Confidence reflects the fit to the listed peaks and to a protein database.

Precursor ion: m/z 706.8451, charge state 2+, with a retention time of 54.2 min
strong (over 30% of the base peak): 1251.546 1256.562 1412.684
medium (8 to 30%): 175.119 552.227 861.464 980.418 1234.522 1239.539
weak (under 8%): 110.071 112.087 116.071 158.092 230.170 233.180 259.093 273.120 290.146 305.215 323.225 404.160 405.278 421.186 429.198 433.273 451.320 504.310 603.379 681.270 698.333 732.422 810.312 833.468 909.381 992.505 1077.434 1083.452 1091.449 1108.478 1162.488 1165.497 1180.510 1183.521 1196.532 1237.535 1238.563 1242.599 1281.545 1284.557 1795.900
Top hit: (+304.21)-QAVEEMMDR (confident, 99%)
Theoretical neutral mass: 1411.6760 Da | Error: -0.3 ppm | Order taken from the database: none
Fragment matches:
1412.684: parent
175.119: y1
861.464: b5
980.418: y8
552.227: y4
681.270: y5
433.273: b1
732.422: b4
603.379: b3
504.310: b2
992.505: b6
1238.563: b8
909.381: y7
273.120: y2-NH3
810.312: y6
305.215: intact tag
404.160: y3-NH3
158.092: y1-NH3
405.278: a1
112.087: Imm-R-NH3
833.468: a5
421.186: y3
429.198: int(AVEE)
698.333: parent-NH3^2
290.146: y2

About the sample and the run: Taxon: Rattus norvegicus. Conditions of this sample: material: hippocampus; time: young adult (8 weeks old at start); tmt mix: ethanol gavage and water gavage rats; fraction: 11. Cleavage enzyme: trypsin. The mass spectrometer used for acquisition was Q Exactive HF.